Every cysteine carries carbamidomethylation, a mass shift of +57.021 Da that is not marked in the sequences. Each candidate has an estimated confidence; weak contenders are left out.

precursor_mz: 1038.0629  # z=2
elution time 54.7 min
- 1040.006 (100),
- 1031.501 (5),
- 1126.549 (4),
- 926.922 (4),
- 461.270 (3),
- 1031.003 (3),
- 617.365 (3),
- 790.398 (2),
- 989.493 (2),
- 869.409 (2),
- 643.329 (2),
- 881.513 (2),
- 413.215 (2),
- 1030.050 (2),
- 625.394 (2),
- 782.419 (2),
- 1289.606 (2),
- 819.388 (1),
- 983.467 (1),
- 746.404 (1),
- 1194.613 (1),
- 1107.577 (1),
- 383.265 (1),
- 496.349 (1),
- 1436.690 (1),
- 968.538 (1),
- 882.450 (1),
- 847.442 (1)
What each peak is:
y(3): 413.215
y(7): 782.419
y(10): 1107.577
y(11): 1194.613
y(14) 2+: 790.398
y(16) 2+: 882.450
b(4): 383.265
b(5): 496.349
b(6): 625.394
b(8): 881.513
b(9): 968.538
Rank 1: VLVAIEQQSPDIAQAVHEK
ID confidence: tentative
Other possibilities: VLVALEQQSPDIAQAVHEK - tentative

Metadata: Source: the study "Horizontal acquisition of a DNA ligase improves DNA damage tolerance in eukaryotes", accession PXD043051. Source species: Adineta vaga. Sample details: material: whole animal soluble protein extract. Enzyme: trypsin. Run on timsTOF Pro.